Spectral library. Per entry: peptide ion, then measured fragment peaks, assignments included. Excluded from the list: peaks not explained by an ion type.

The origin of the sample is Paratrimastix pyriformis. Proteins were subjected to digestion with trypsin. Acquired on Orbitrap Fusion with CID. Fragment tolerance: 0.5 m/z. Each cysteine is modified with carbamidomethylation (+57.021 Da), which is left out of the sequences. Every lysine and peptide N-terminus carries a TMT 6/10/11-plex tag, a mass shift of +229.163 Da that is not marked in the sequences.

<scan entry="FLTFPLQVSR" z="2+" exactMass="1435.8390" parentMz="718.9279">
<mzs>349.22 377.23 490.21 573.40 591.36 699.41 709.92 738.41 846.47 947.54 948.58 1060.71 1076.68 1175.80 1262.78</mzs>
<intensities>226 660 665 332 603 738 848 875 595 999 312 925 338 170 206</intensities>
<assignment>"a1" "b1" "b2" "b3-H2O" "b3" "y6" "precursor-H2O++" "b4" "y7" "y8" "b6" "y9" "b7" "b8" "b9"</assignment>
</scan>
Chance of being right: 0.99

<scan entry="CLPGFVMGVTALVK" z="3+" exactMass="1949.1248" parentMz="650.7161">
<mzs>376.30 377.33 457.28 475.37 476.32 546.43 588.38 589.51 596.04 659.32 660.48 673.15 682.00 738.18 760.48 788.33 804.33 903.52 904.59 1034.51</mzs>
<intensities>571 91 24 518 122 142 226 72 182 49 28 829 242 260 56 999 25 42 18 21</intensities>
<assignment>"y1" "y1 isotope" "y2-H2O" "y2" "y2 isotope" "b8++" "y3" "y3 isotope" "b9++" "y4" "y4 isotope" "b11-H2O++" "b11++" "b12++" "y5" "b13++" "b5" "b6" "b6 isotope" "b7"</assignment>
</scan>
Chance of being right: 0.99

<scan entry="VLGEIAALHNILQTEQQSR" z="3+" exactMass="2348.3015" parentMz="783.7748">
<mzs>406.87 499.41 567.51 624.46 677.84 681.07 737.70 748.29 876.37 877.34 883.46 884.49 916.64 989.50 990.59 996.52 1216.61</mzs>
<intensities>155 139 315 999 211 735 454 320 313 217 320 176 139 418 185 289 209</intensities>
<assignment>"b6++" "b3" "b9++" "b10++" "y11++" "b11++" "b12++" "y6" "y7" "y7 isotope" "b7" "b7 isotope" "b15++" "y8" "y8 isotope" "b8" "y10"</assignment>
</scan>
Chance of being right: 0.99

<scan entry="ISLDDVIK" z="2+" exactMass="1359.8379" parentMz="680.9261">
<mzs>315.34 343.32 376.26 430.22 489.33 515.47 525.37 543.34 588.36 589.26 658.32 671.88 703.44 773.50 800.34 801.33 818.42 872.53 931.69 985.63 1018.64</mzs>
<intensities>140 231 329 135 242 31 37 112 810 60 649 294 677 999 25 29 195 263 149 268 612</intensities>
<assignment>"a1" "b1" "y1" "b2" "y2" "a3" "b3-H2O" "b3" "y3" "y3 isotope" "b4" "precursor-H2O++" "y4" "b5" "y5-H2O" "y5-NH3" "y5" "b6" "y6" "b7" "y7"</assignment>
</scan>
Chance of being right: 0.99